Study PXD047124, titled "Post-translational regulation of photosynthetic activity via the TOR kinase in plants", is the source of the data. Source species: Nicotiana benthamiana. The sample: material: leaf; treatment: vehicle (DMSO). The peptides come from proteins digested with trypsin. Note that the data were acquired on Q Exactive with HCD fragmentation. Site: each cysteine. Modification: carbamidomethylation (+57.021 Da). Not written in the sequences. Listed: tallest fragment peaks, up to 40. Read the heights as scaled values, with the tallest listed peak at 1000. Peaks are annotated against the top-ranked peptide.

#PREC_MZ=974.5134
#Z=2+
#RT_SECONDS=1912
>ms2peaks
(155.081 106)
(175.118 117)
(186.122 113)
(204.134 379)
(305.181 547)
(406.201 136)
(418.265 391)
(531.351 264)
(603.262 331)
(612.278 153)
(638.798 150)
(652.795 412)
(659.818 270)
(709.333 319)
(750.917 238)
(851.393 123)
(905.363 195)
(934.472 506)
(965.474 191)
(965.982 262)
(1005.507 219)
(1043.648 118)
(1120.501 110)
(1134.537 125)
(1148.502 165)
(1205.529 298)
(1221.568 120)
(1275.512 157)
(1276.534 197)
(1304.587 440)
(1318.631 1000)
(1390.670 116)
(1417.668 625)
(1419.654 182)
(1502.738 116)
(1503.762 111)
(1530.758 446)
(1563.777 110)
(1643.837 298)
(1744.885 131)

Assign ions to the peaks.
204.13	y2 +GK
305.18	y3 +T
418.27	y4 +L
531.35	y5 +I
1043.65	y11
750.92	y15(2+)
905.36	b8
1148.50	b11 +GSV
1205.53	b12 +G
603.26	b12(2+)
1304.59	b13 +V
652.80	b13(2+)
1417.67	b14 +I
709.33	b14(2+)
1530.76	b15 +I
1643.84	b16 +L
1744.89	b17 +T
186.12	y2-H2O
1120.50	a11

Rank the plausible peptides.
AFNDARDDGSVGVIILTGK
Probability: 0.99
Close rivals: none

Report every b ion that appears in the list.
b8, b11, b12, b13, b14, b15, b16 and b17.

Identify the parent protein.
1,4-dihydroxy-2-naphthoyl-CoA synthase (LOC104210817, A0A1U7UZC5, Nicotiana sylvestris), residues 109 to 127 (shared; other genes: 1).

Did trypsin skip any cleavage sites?
Yes, 1; the enzyme did not cut after R6.